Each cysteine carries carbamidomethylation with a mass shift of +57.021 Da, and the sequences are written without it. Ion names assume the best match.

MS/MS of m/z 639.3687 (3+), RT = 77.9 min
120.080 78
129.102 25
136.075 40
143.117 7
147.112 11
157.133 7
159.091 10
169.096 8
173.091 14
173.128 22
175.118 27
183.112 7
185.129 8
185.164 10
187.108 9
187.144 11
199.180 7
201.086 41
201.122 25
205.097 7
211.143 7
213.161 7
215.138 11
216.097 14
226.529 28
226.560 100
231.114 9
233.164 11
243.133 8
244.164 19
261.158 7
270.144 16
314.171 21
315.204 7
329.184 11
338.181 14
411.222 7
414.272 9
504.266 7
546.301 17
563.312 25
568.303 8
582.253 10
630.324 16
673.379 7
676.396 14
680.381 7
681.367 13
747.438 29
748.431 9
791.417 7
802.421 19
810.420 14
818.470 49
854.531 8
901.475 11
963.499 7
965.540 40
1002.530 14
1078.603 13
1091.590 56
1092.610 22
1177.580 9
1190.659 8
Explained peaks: y1 +K (147.112); y2 +P (244.164); y3 +A (315.204); y4 +V (414.272); y8 (854.531); b2 +FG (205.097); b6 (680.381); b9 +PEG (963.499); b11 +VD (1177.580); y1-18 (129.102); b12-17^2 (630.324); F immonium (120.080); Y immonium (136.075)
Sequence: FGYIKAPEGVDVILVAPK, near certain, 99%
Modified residues: none
Theoretical neutral mass: 1915.0819 Da
Explained intensity: 22%
Bond coverage: 9 of 17
Neutral mass: 1915.084 Da
Residues the ladder does not order: F1-G2, Y3-A6, P7-G9, V12-L14

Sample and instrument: Recorded for this sample: material: tomb wall material. Digestion of the proteins employed trypsin. Which instrument? Orbitrap Exploris 480.